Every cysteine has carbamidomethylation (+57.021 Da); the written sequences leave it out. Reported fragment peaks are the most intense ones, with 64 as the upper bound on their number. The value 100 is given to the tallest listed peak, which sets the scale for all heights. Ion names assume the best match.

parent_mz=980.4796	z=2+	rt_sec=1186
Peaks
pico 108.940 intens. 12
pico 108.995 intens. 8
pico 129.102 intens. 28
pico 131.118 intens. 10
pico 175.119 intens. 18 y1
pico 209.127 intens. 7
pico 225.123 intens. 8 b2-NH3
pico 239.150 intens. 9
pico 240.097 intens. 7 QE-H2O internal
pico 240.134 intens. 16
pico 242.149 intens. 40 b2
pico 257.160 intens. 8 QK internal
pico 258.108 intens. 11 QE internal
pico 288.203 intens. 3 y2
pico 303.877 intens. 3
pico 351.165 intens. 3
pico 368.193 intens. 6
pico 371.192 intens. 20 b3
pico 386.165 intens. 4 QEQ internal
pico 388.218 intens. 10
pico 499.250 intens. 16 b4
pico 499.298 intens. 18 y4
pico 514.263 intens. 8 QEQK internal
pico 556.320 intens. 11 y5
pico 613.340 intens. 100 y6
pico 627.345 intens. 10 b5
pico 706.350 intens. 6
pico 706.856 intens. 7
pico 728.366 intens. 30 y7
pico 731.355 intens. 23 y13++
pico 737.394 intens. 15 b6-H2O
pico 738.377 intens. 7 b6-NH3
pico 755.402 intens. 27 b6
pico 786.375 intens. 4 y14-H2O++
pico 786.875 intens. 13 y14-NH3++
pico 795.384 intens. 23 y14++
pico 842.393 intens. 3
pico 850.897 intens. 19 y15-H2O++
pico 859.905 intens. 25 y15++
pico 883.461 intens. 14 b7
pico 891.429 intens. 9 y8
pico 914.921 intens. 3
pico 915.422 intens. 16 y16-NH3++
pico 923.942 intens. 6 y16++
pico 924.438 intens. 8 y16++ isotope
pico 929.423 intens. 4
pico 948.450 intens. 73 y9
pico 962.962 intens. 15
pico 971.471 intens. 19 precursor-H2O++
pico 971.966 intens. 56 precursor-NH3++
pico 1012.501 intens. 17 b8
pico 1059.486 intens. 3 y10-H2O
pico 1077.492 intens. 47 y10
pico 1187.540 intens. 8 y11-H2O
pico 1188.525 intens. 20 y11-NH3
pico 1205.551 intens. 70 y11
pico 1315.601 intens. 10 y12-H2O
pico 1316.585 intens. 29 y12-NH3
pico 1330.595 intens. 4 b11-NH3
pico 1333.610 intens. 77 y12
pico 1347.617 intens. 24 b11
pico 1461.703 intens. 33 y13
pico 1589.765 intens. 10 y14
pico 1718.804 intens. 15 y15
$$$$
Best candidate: LQEQKQQEGYDGGPNLR (0.99)
Modifications: none; Elemental formula: C82H130N26O30; Precursor mass error: +0.0 ppm; Share of listed intensity explained: 87%; Protein match: Leiomodin-2 (LMOD2, Q6P5Q4); Residues: 360-376; Measured neutral mass: 1958.945 Da

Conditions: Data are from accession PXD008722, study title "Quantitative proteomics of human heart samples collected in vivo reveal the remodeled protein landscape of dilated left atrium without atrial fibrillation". Sample origin: Homo sapiens. Experimental condition: material: right atrium biopsy; clinical group: mitral valve regurgitation; fraction: 3. Digest: trypsin. Fragmentation was carried out by HCD, with Q Exactive as the instrument.